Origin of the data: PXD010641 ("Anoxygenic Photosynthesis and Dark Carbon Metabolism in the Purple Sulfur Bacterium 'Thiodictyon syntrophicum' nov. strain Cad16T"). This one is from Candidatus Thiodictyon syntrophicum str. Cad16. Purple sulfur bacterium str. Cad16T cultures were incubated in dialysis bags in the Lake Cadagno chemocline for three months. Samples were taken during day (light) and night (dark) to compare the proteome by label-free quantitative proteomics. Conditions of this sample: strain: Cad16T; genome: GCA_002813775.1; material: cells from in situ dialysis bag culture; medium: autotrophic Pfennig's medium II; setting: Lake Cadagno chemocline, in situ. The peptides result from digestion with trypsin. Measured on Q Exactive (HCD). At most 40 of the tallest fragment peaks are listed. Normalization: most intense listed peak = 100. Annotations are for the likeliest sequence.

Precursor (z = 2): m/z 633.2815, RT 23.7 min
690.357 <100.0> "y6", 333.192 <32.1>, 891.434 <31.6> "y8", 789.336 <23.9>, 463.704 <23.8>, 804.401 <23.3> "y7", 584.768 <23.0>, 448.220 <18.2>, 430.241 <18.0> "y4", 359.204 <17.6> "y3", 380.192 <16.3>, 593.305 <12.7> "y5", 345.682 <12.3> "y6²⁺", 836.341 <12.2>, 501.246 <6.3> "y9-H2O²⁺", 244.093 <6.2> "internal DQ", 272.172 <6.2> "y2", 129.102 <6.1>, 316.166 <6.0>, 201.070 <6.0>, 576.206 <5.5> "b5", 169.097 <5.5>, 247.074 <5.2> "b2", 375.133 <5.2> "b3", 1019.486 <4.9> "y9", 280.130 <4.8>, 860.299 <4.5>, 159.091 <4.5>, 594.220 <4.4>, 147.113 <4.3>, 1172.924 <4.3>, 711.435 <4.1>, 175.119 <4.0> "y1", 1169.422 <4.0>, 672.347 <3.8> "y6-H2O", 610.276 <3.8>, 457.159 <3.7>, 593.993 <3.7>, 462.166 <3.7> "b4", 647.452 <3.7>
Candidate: MDQSNPYASPR (99%)
Modified residues: none
Formula: C52H80N16O19S
Mass error: -1.7 ppm
Organism: Candidatus Thiodictyon
Measured neutral mass: 1264.548 Da